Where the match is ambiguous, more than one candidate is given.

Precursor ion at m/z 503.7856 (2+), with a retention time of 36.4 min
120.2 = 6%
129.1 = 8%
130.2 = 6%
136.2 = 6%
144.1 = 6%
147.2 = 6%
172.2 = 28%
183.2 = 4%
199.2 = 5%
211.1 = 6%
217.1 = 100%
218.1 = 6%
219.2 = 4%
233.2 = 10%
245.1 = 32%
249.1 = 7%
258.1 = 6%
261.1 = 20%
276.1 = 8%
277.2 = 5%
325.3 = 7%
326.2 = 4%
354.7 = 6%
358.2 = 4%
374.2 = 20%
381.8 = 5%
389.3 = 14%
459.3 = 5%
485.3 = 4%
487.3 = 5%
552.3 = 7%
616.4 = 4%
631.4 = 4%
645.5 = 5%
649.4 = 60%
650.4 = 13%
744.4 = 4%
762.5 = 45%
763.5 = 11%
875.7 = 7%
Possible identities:
1. MILPYLEK (0.99)
Modified residues: none
Chemical formula: C48H79N9O12S
Monoisotopic mass: 1005.5569 Da
Precursor mass error: -0.2 ppm
Intensity explained: 68%
Bonds covered: 7 of 7
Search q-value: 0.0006
From protein: 6-phosphogluconate dehydrogenase, decarboxylating (gnd, P57208)
Annotated peaks: y1 147.2, y2 276.1, y3 389.3, y4 552.3, y5 649.4, y5²⁺ 325.3, y6 762.5, y6²⁺ 381.8, y7 875.7, b2 245.1, b3 358.2, y1-H2O 129.1, y2-H2O 258.1, y5-H2O 631.4, y6-H2O 744.4, a2 217.1, imm Y 136.2, y5+i 650.4, y6+i 763.5

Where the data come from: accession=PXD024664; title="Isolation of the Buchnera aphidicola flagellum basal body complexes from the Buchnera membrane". Sample: Buchnera aphidicola str. APS (Acyrthosiphon pisum). Conditions of this sample: strain: APS (symbiont of Acyrthosiphon pisum); material: Buchnera cells isolated from pea aphids; host: Acyrthosiphon pisum line LSR1, 4th instar. The protease here was trypsin. Which instrument? Orbitrap Fusion. Fragment tolerance: 0.5 m/z.